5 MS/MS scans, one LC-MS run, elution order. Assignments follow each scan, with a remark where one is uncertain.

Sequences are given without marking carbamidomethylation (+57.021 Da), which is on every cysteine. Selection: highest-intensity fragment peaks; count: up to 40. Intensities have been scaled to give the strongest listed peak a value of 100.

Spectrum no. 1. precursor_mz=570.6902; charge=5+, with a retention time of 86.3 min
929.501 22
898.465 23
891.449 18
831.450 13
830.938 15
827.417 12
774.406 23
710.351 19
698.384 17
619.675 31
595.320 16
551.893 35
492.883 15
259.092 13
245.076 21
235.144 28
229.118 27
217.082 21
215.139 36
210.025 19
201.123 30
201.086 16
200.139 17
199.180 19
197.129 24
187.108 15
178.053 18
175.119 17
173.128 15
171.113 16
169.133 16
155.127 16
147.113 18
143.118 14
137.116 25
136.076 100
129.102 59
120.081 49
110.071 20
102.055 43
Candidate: VYDEEVEEPVLKAEAEKTEQEKTR
Estimated probability: 90%
Annotation:
- imm. E, 102.06
- imm. Y, 136.08
- y1, 175.12
- a2, 235.14
- y16+++, 619.68
- y12++, 710.35
- y13++, 774.41
- y14++, 830.94
- y7, 891.45

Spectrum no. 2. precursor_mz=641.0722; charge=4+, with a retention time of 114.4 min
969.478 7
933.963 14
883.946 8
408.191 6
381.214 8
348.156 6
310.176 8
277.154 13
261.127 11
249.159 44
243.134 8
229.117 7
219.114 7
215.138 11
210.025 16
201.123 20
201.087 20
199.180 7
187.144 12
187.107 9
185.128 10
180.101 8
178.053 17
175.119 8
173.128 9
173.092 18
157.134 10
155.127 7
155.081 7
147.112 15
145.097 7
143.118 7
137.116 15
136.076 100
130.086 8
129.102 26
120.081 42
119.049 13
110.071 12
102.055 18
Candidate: YLAEFATGNDRKEAAEN[Deamidated]SLVAYK
Estimated probability: 45%
Alternatives: YLAEFATGN[Deamidated]DRKEAAENSLVAYK (40%)
The doubt is over which residue is modified.
Annotation (first sequence):
- imm. E, 102.06
- imm. F, 120.08
- y1-H2O, 129.10
- y1-NH3, 130.09
- imm. Y, 136.08
- AT-CO internal, 145.10
- y1, 147.11
- AT-H2O internal, 155.08
- LA-CO internal, 157.13
- AT internal, 173.09
- SL-CO internal, 173.13
- LA internal, 185.13
- AE internal, 201.09
- SL internal, 201.12
- FA internal, 219.11
- a2, 249.16
- b2, 277.15
- y2, 310.18
- AEF internal, 348.16
- y3, 381.21
- y17++, 933.96
- y18++, 969.48

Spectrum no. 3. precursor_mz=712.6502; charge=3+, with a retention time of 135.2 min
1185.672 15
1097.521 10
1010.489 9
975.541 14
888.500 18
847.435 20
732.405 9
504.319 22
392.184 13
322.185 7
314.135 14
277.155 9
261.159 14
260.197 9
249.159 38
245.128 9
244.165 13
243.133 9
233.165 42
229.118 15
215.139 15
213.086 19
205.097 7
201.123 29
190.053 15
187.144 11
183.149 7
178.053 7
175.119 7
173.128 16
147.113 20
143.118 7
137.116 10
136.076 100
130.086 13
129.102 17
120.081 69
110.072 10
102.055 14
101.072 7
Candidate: FLGSNDEEM[Oxidation]SYDNNPFIK
Estimated probability: 90%
Annotation:
- imm. E, 102.06
- imm. F, 120.08
- y1-H2O, 129.10
- y1-NH3, 130.09
- imm. Y, 136.08
- y1, 147.11
- a2, 233.17
- PF internal, 245.13
- y2, 260.20
- b2, 261.16
- y4, 504.32
- y6, 732.41
- y7, 847.44
- y8, 1010.49
- y9, 1097.52

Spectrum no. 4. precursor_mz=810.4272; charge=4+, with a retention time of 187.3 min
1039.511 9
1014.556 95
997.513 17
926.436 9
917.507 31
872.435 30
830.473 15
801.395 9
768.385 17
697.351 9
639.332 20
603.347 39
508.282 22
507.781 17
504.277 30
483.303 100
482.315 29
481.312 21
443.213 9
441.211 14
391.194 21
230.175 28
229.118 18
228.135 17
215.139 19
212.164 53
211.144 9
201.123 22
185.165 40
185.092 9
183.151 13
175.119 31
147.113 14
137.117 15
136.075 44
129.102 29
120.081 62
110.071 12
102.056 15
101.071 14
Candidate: IVDDLTINLCNSVKGPGDLEAPSNLVISER
Estimated probability: 90%
Annotation:
- imm. E, 102.06
- y1, 175.12
- a2, 185.17
- y3, 391.19
- b4, 443.21
- y4, 504.28
- y9++, 507.78
- y9++ isotope, 508.28
- y5, 603.35
- b6-H2O, 639.33
- y7, 830.47
- y8, 917.51
- y9, 1014.56

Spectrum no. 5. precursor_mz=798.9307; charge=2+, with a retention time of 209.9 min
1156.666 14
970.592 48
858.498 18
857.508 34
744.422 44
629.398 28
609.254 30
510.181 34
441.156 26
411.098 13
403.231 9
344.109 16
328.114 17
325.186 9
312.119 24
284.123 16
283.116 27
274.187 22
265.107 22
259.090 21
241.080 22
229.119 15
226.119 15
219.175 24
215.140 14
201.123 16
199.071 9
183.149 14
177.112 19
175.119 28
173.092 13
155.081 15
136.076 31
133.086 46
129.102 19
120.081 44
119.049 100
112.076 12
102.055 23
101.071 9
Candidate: [Gln->pyro-Glu]-QAEESVLIDILEVR
Estimated probability: 99%
Annotation:
- imm. Q, 101.07
- imm. E, 102.06
- a2, 155.08
- y1, 175.12
- y2, 274.19
- a3, 284.12
- b3, 312.12
- y3, 403.23
- b5-H2O, 510.18
- b6-H2O, 609.25
- y5, 629.40
- y6, 744.42
- y7, 857.51
- y8, 970.59

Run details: Derived from Homo sapiens. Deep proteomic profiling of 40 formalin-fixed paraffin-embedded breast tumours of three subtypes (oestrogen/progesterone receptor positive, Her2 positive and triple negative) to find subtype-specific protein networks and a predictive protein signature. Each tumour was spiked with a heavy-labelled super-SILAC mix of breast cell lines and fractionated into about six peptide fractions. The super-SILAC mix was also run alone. Experimental condition: material: breast tumour tissue (FFPE) spiked with super-SILAC mix. The digest was prepared with trypsin. Fragmented by HCD.